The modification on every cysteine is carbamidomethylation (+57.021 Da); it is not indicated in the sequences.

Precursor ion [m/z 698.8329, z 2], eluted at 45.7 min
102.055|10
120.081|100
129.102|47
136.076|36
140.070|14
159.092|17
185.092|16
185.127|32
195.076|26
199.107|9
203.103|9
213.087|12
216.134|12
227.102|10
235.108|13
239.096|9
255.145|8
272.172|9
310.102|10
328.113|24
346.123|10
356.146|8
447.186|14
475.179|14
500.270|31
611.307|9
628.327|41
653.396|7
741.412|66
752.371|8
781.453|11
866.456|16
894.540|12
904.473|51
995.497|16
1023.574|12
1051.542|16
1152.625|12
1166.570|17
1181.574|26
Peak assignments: 102.055 a1, 120.081 imm. F, 136.076 imm. Y, 185.127 y1, 203.103 a2, 213.087 b2-H2O, 328.113 b3-H2O, 346.123 b3, 475.179 b4-H2O, 500.270 y4, 628.327 y5, 741.412 y6, 904.473 y7, 1051.542 y8, 1166.570 y9
Match: ETDFYLQSVER[Label:13C(6)15N(4)] (99%)
Modified residues: a heavy SILAC label on R11
Bonds covered: 7 of 10
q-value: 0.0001
Protein: Activator of basal transcription 1 (ABT1, Q9ULW3)
Position in protein: 181-191
Taxon: Homo sapiens
Precursor neutral mass: 1395.651 Da
Order taken from the database: E1-T2, S8-E10

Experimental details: Sample species: Homo sapiens. Recorded for this sample: strain: HEK293T; material: nuclear extract pull-down; extract: mononucleosome pull-down, in-gel digest; bait: H2AK119ub1 mononucleosome and unmodified H2A mononucleosome mixed. Digestion of the proteins employed trypsin. Precursors were fragmented using HCD; instrument: Q Exactive.